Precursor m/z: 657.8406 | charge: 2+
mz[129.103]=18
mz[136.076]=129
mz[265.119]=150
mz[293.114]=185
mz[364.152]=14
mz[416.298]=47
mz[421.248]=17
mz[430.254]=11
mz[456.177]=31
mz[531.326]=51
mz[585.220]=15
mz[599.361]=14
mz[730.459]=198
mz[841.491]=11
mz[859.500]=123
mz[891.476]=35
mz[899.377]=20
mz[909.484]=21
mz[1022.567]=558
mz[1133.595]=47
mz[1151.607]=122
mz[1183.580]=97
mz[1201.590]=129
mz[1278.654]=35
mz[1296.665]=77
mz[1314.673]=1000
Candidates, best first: {"YEYEAKDRKI": "confident, 99%"}
Molecular formula: C59H91N15O19
Monoisotopic mass: 1313.6616 Da
Precursor error: +3.9 ppm
Share of listed intensity explained: 90%
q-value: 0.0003
Protein match: Rho GTPase-activating protein 12 (ARHGAP12, Q8IWW6)
Residues: 23-32
Protein's organism: Homo sapiens
Order not shown by the fragments: A5-K6, R8-K9
Explained peaks:
* 416.298 = y3
* 531.326 = y4
* 730.459 = y6
* 859.500 = y7
* 430.254 = y7²⁺
* 1022.567 = y8
* 1151.607 = y9
* 293.114 = b2
* 456.177 = b3
* 585.220 = b4
* 899.377 = b7
* 1183.580 = b9
* 841.491 = y7-H2O
* 421.248 = y7-H2O²⁺
* 1133.595 = y9-H2O
* 265.119 = a2
* 1314.673 = p
* 364.152 = int(YEA)
* 136.076 = imm Y

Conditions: The biological material was derived from Homo sapiens. Sample details: extract: MHC class I immunoprecipitated peptides. The samples were not digested with a protease. Mass spectrometer used: orbitrap.